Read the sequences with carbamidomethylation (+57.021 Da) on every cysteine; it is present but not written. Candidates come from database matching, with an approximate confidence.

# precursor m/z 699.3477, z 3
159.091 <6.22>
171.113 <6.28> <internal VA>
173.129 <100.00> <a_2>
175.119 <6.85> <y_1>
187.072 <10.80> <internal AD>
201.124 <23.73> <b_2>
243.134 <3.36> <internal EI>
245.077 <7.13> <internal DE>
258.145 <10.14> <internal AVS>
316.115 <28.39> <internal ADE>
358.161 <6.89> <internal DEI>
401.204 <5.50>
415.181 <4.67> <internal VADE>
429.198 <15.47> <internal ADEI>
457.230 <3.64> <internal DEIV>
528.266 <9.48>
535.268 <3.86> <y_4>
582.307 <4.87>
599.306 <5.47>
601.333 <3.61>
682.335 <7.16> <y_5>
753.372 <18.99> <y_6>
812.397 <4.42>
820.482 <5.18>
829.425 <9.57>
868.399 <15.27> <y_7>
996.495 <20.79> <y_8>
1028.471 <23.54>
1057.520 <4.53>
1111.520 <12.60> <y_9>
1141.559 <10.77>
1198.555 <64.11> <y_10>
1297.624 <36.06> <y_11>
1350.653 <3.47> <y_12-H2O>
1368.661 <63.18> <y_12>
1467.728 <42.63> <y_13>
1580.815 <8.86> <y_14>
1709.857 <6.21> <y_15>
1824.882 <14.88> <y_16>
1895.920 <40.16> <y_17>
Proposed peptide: TVADEIVAVSDKDAFQMTR
Conf.: 0.99
Chemical formula: C89H146N24O32S
Monoisotopic mass: 2095.0256 Da
Matched intensity: 86%
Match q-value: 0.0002
From protein: Cystathionine beta-synthase (cbs, A0ABY3Z5W8)
Protein positions: 301-319
Precursor neutral mass: 2095.021 Da

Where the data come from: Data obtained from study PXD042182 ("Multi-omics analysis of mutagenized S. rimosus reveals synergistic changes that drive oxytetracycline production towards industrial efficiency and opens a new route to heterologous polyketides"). Sample organism: Streptomyces rimosus subsp. rimosus. Conditions of this sample: material: cells. For digestion, trypsin was used. Acquisition instrument: Q Exactive HF. Fragment m/z values are singly charged equivalents where a charge could be assigned, and as recorded otherwise.